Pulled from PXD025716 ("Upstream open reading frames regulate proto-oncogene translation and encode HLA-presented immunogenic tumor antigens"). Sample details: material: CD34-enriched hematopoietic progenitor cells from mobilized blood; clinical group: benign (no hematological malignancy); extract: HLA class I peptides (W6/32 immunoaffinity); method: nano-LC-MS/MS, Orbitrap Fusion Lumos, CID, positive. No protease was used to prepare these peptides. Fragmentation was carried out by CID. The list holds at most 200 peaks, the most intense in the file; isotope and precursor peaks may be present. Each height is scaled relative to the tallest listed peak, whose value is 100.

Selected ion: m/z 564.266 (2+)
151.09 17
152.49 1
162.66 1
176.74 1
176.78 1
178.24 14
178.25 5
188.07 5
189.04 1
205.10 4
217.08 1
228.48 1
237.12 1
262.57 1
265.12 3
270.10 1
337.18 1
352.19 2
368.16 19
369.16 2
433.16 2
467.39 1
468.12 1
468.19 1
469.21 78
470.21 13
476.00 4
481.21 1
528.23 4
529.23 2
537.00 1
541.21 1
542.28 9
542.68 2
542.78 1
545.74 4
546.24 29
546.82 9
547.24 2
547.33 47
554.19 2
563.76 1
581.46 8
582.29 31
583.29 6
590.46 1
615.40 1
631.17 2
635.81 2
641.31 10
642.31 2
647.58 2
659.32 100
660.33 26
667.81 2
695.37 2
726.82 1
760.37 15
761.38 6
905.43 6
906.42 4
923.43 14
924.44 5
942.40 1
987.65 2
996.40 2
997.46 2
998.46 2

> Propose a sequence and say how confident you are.
SEDTLLTYW 99%

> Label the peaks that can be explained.
y1 at 205.10, b2 at 217.08, int(TY-CO) at 237.12, int(TY) at 265.12, y2 at 368.16, y2 iso1 at 369.16, b4 at 433.16, y3 at 469.21, y3 iso1 at 470.21, b5-H2O at 528.23, b5-H2O iso1 at 529.23, b5 at 546.24, b5 iso1 at 547.24, y4 at 582.29, y4 iso1 at 583.29, b6-H2O at 641.31, b6-H2O iso1 at 642.31, b6 at 659.32, b6 iso1 at 660.33, y5 at 695.37, b7 at 760.37, b7 iso1 at 761.38, b8-H2O at 905.43, b8-H2O iso1 at 906.42, b8 at 923.43, b8 iso1 at 924.44

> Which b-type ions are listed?
b2, b4, b5, b6, b7 and b8.

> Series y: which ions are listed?
y1, y2, y3, y4 and y5.

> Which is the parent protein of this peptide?
Dedicator of cytokinesis protein 11 (DOCK11, Q5JSL3), residues 1294 to 1302.

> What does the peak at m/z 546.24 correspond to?
The peak at m/z 546.24 belongs to b5, i.e. the first 5 residues (SEDTL), charge 1+.